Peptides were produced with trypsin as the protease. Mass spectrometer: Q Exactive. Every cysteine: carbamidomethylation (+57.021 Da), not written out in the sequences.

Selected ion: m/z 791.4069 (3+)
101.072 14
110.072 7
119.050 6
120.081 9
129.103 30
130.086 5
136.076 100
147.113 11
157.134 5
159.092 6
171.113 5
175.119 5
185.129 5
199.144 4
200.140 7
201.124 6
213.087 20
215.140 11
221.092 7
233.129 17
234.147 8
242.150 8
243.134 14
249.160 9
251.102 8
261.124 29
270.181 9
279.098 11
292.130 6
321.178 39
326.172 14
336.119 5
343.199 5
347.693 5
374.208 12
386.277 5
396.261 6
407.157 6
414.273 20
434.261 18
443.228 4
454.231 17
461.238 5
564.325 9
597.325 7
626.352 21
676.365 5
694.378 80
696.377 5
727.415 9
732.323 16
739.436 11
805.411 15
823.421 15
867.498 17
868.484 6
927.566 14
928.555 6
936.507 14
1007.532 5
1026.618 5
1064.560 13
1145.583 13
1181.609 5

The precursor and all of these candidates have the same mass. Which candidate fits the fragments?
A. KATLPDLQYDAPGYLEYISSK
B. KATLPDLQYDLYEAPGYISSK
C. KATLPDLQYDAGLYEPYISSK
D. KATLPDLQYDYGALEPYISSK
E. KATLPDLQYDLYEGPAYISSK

D fits best. b and y ions matched to peaks: 11 for A, 11 for B, 14 for C, 17 for D and 11 for E.

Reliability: 0.99
Matched peaks: 147.11 (y1), 234.15 (y2), 321.18 (y3), 434.26 (y4), 597.33 (y5), 694.38 (y6), 347.69 (y6²⁺), 823.42 (y7), 936.51 (y8), 1007.53 (y9), 1064.56 (y10), 200.14 (b2), 414.27 (b4), 626.35 (b6), 739.44 (b7), 867.50 (b8), 1145.58 (b10), 129.10 (y1-H2O), 130.09 (y1-NH3), 676.37 (y6-H2O), 805.41 (y7-H2O), 396.26 (b4-H2O), 386.28 (a4), 157.13 (internal AL-CO), 185.13 (internal AL), 201.12 (internal IS), 213.09 (internal PD), 215.14 (internal TL), 221.09 (internal YG), 233.13 (internal PY-CO), 242.15 (internal LQ), 243.13 (internal LE), 251.10 (internal YD-CO), 261.12 (internal PY), 279.10 (internal YD), 292.13 (internal QY), 326.17 (internal LPD), 336.12 (internal DYG), 374.21 (internal PYI), 407.16 (internal QYD), 454.23 (internal PDLQ), 461.24 (internal PYIS), 732.32 (internal PDLQYD), 101.07 (imm(Q)), 136.08 (imm(Y))